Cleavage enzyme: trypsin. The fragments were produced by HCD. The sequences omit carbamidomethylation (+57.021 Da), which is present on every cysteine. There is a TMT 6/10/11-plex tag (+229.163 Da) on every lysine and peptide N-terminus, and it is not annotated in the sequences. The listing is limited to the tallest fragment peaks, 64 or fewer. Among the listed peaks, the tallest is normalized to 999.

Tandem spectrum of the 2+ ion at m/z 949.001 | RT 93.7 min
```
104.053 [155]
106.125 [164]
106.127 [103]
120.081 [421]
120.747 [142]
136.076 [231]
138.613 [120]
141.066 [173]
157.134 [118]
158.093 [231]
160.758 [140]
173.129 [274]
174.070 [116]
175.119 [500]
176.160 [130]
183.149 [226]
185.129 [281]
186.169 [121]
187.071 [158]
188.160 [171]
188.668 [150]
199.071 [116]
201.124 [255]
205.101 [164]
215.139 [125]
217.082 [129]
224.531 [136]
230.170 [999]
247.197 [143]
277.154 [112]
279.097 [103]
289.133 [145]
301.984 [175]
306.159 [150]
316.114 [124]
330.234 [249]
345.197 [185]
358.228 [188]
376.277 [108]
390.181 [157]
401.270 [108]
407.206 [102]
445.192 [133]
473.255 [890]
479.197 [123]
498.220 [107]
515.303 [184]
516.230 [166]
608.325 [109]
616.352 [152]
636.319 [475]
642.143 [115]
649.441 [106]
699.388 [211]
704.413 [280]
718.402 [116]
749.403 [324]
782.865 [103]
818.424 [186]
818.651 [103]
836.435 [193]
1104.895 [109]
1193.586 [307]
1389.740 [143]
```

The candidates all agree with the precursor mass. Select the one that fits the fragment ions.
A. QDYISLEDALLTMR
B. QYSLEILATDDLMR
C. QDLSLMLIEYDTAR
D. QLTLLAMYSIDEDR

Answer: A

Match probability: 0.99
Identified fragments:
| m/z | ion |
|---|---|
| 104.053 | imm M |
| 136.076 | imm Y |
| 158.093 | y(1)-17 |
| 175.119 | y(1) |
| 230.170 | intact tag |
| 289.133 | y(2)-17 |
| 306.159 | y(2) |
| 316.114 | internal EDA |
| 330.234 | a(1) |
| 358.228 | b(1) |
| 390.181 | y(3)-17 |
| 407.206 | y(3) |
| 445.192 | internal SLED |
| 473.255 | b(2) |
| 608.325 | a(3) |
| 616.352 | y(5)-17 |
| 636.319 | b(3) |
| 704.413 | y(6) |
| 749.403 | b(4) |
| 818.424 | b(5)-18 |
| 836.435 | b(5) |
| 1193.586 | b(8) |